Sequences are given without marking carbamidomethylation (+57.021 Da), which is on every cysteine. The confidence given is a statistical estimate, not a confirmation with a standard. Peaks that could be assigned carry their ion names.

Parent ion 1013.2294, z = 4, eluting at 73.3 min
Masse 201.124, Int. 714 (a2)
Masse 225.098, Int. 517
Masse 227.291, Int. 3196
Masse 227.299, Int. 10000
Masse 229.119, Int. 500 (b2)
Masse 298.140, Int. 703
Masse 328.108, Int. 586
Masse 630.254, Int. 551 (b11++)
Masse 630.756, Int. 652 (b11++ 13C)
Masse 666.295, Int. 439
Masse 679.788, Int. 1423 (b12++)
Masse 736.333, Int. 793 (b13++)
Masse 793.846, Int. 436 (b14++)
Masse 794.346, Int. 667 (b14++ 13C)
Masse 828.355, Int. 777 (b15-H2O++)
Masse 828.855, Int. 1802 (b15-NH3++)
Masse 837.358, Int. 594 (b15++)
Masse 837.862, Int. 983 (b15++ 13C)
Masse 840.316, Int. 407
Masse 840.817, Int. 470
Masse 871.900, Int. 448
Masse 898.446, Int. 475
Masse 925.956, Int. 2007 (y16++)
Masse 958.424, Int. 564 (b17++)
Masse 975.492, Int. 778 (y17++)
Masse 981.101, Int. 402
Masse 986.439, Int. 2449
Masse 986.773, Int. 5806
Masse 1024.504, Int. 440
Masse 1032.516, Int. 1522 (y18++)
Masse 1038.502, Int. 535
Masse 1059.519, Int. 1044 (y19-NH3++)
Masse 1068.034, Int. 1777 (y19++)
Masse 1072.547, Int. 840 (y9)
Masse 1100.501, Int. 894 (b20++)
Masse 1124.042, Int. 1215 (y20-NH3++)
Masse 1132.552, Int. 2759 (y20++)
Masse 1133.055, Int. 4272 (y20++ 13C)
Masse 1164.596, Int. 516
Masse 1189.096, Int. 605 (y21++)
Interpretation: DLGM[+15.9949]M[+15.9949]IHEQGDVIDSIEANVENAEVHVQQANQQLSR
Estimated confidence: 0.90
Mods: oxidation on M4 and oxidation on M5
Explained intensity: 51%
Bonds covered: 12 of 35
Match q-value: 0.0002
Protein: Syntaxin-7 (STX7, O15400)
Residues: 191-226
Species: Homo sapiens
Measured neutral mass: 4048.888 Da

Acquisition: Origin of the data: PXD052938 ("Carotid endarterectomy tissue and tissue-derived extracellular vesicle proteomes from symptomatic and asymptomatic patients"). The sample comes from Homo sapiens. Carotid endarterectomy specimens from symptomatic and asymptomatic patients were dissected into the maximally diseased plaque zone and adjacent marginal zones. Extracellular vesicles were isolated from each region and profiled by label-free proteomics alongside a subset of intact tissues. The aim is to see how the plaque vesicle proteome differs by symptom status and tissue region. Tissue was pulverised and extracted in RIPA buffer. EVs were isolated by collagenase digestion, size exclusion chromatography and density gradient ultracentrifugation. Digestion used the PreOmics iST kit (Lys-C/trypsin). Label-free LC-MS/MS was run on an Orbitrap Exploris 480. The digesting enzyme was trypsin. MS instrument: Orbitrap Exploris 480 | fragmentation: HCD.